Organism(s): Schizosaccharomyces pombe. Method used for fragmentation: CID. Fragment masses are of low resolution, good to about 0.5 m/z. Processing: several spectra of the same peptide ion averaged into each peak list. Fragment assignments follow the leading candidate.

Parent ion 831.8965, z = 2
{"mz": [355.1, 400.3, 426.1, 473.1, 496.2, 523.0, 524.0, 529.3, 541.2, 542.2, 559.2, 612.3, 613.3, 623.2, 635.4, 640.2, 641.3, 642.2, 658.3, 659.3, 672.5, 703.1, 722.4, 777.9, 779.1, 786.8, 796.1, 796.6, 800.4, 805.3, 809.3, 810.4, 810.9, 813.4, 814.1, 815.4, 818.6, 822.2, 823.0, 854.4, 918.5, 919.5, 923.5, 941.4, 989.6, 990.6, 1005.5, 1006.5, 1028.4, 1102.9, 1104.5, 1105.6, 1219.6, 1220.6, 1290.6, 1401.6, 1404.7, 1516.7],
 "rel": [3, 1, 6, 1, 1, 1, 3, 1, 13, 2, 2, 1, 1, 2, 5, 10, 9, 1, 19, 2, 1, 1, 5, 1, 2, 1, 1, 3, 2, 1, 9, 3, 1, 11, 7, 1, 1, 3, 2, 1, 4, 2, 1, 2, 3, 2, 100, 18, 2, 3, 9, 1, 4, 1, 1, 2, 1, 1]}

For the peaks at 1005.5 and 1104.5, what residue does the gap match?
A gap of 99.0 fits valine (V), residue mass 99.1.

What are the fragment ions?
1005.5 is y9; 658.3 is b6; 1006.5 is y9 13C; 541.2 is b5-H2O; 640.2 is b6-H2O; 809.3 is y7; 1104.5 is y10; 426.1 is b4-H2O; 635.4 is y5; 722.4 is y6; 1219.6 is y11; 355.1 is b3-H2O; 810.4 is y7 13C; 659.3 is b6 13C; 1105.6 is y10 13C; 1220.6 is y11 13C

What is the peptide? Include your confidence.
EENADVPVSSPDYLK
Probability correct: 99%

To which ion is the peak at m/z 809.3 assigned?
That peak, m/z 809.3, is y7: the last 7 residues (SSPDYLK), charge 1+.

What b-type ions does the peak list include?
b6.

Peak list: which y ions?
y5, y6, y7, y9, y10 and y11.